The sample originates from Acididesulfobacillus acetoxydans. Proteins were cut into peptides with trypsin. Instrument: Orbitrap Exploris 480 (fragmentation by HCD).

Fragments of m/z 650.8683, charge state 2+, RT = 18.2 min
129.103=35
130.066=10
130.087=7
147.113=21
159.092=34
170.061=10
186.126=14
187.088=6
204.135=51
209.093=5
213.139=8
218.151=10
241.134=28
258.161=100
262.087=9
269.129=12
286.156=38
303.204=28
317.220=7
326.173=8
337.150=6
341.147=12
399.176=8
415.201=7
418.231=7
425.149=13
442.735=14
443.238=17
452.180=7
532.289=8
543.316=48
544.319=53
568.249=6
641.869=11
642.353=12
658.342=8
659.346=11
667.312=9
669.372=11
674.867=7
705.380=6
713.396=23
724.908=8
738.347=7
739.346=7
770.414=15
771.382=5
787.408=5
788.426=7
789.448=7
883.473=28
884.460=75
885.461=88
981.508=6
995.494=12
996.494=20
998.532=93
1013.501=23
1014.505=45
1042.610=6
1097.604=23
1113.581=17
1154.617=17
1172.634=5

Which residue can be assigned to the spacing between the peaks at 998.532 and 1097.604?
The peaks are 99.072 apart, matching valine (V) with residue mass 99.068.

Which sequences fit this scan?
RVNLGETLDVGK
Conf.: confident

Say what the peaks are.
y1-H2O	129.10
y1-NH3	130.09
y1	147.11
y2-H2O	186.13
y2	204.14
y3	303.20
y4	418.23
precursor-H2O++	641.87
precursor-NH3++	642.35
b6	669.37
b7	770.41
b9-NH3	981.51
b9	998.53
b10	1097.60
b11	1154.62
Looks chimeric with: WVEPQDPEVAK/2 at m/z 649.32, with y2 218.15, b2 286.16, y3 317.22, b3 415.20, y5 543.32, y6 658.34